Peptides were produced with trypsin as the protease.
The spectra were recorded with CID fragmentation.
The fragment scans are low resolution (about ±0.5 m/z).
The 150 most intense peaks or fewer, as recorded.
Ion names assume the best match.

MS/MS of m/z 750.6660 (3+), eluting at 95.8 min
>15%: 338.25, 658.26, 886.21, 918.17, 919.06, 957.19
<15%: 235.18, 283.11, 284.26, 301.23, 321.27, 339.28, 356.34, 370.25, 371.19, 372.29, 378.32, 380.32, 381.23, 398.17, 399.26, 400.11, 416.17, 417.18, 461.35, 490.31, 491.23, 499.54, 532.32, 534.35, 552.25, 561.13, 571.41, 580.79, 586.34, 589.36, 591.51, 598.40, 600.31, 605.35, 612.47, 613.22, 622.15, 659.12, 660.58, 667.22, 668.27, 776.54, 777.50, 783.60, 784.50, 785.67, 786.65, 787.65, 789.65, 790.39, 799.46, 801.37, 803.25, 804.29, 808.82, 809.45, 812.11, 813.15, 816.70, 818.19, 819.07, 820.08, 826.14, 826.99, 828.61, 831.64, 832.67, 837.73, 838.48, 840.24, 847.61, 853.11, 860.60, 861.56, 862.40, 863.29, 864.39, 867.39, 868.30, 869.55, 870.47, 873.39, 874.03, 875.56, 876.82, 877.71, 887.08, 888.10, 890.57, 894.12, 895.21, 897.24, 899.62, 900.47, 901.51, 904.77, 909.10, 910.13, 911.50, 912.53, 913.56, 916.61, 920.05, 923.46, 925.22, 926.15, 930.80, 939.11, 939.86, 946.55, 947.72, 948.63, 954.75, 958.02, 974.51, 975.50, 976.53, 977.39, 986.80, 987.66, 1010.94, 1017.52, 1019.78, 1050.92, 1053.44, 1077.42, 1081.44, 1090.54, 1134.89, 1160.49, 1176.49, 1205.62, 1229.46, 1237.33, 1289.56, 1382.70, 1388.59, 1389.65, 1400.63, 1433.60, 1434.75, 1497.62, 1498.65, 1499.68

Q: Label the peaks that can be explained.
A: 338.25 y2 +YR, 975.50 y7, 783.60 y12^2+, 819.07 y13^2+ +A, 869.55 y14^2+ +T, 918.17 y15^2+ +P, 658.26 y16^3+ +H, 416.17 b3 +DYH, 776.54 b13^2+, 826.14 b14^2+ +V, 899.62 b15^2+ +M[Oxidation], 957.19 b16^2+ +D, 860.60 y14-H2O^2+, 909.10 y15-H2O^2+, 398.17 b3-H2O, 399.26 b3-H2O M+1, 417.18 b3 M+1, 976.53 y7 M+1

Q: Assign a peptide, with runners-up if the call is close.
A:
1. DYHPTAFGRDDIYVM[Oxidation]DYR	secure

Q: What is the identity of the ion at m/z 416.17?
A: The peak at m/z 416.17 is b3: the first 3 residues (DYH), charge 1+.

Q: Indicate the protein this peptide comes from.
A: Peptide ABC transporter permease (B9G79_16555, A0A1Z3NC73, Bdellovibrio bacteriovorus), residues 66 to 83.

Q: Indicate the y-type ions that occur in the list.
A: y2, y7, y12, y13, y14, y15 and y16.

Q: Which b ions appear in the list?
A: b3, b13, b14, b15 and b16.